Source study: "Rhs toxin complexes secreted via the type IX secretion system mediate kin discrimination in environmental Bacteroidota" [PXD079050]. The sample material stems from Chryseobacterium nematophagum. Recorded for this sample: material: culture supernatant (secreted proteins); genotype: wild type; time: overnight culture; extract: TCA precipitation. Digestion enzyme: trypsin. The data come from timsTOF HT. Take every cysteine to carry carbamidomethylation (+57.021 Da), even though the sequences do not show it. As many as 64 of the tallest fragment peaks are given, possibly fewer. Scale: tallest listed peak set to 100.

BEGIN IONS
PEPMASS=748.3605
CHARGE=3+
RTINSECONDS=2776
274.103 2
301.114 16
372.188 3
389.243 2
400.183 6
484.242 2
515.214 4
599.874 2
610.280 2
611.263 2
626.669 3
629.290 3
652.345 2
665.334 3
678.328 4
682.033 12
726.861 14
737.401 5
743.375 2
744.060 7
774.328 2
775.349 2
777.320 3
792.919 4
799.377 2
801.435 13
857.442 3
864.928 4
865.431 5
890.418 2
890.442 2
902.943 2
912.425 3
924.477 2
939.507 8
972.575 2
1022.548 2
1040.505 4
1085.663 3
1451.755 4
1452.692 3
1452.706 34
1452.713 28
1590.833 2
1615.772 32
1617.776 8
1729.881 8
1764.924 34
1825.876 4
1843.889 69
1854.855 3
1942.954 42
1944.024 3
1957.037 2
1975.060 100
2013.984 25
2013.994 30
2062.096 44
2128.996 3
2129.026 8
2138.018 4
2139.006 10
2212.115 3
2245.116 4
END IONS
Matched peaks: y8 = 912.43 | y9 +K = 1040.51 | y12++ +SQ[Deamidated]V = 678.33 | y13 +P = 1452.71 | y13++ = 726.86 | y14 +Y = 1615.77 | y15++ +I = 864.93 | y16 +D = 1843.89 | y17 +V = 1942.95 | y18 +A = 2013.98 | y19 +D = 2129.03 | b3 +NDA = 301.11 | b4 +V = 400.18 | b5 +D = 515.21 | y14-H2O++ = 799.38 | y16-H2O = 1825.88 | b6-H2O = 610.28 | b6-NH3 = 611.26 | b7-NH3 = 774.33 | a4 = 372.19 | y15++ 13C = 865.43
Ranking:
1. NDAVDIYPSQ[Deamidated]VKDMMTISSK (confidence 95%)
PTMs: deamidation on Q10
Chemical formula: C95H155N23O35S2
Theoretical neutral mass: 2242.0497 Da
Mass error: +4.4 ppm
Intensity explained: 43%
Protein: T9SS C-terminal target domain-containing protein (D1632_17685, A0A3M7L5X6)
Position in protein: 203-222
Protein's organism: Chryseobacterium nematophagum
Measured neutral mass: 2242.060 Da
Order not fixed by the main ion series: S9-V11, D13-K20